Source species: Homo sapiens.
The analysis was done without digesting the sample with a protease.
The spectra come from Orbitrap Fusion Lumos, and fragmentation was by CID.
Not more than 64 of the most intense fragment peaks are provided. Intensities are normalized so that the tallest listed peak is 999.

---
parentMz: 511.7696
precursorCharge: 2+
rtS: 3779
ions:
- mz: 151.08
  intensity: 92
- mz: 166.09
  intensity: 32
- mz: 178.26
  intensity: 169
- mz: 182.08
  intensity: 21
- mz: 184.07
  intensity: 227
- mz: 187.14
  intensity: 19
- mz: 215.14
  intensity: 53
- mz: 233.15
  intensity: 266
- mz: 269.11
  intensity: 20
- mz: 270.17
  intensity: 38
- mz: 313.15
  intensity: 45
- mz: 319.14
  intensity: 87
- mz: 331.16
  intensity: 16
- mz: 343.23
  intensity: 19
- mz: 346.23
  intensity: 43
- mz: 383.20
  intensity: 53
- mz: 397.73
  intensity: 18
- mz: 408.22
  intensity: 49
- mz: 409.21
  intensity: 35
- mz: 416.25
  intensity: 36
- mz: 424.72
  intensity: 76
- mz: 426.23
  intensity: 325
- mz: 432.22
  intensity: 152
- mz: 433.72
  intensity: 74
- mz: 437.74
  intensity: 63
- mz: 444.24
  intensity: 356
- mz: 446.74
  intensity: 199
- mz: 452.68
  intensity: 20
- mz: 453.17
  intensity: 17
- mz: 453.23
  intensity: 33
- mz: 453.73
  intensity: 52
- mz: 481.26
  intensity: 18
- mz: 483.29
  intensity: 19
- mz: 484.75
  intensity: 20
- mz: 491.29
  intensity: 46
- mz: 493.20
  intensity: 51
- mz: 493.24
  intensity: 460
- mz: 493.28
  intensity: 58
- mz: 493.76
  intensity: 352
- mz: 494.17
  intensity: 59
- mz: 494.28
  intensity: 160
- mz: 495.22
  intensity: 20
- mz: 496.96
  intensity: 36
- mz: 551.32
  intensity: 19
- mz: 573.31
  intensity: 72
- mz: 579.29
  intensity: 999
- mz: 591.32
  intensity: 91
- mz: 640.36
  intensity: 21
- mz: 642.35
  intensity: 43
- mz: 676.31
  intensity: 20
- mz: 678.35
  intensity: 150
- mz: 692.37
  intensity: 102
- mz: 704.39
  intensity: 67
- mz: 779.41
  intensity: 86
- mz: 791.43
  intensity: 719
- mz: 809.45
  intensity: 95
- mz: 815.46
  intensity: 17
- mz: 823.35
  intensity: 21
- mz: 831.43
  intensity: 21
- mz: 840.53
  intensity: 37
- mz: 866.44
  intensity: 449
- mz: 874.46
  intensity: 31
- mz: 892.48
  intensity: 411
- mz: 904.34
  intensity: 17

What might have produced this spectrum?
GVSSIFIYH
Probability correct: 0.99
Other contenders: none close

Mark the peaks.
319.14,y2
432.22,y3
579.29,y4
692.37,y5
779.41,y6
866.44,y7
433.72,y7^2+
331.16,b4
444.24,b5
591.32,b6
704.39,b7
424.72,y7-18^2+
313.15,b4-18
426.23,b5-18
573.31,b6-18
416.25,a5
Probably mixed in: KASDLYITL, charge 2, m/z 512.29; its peaks: y2 233.15, y3 346.23, b6 678.35, b7 791.43, b8 892.48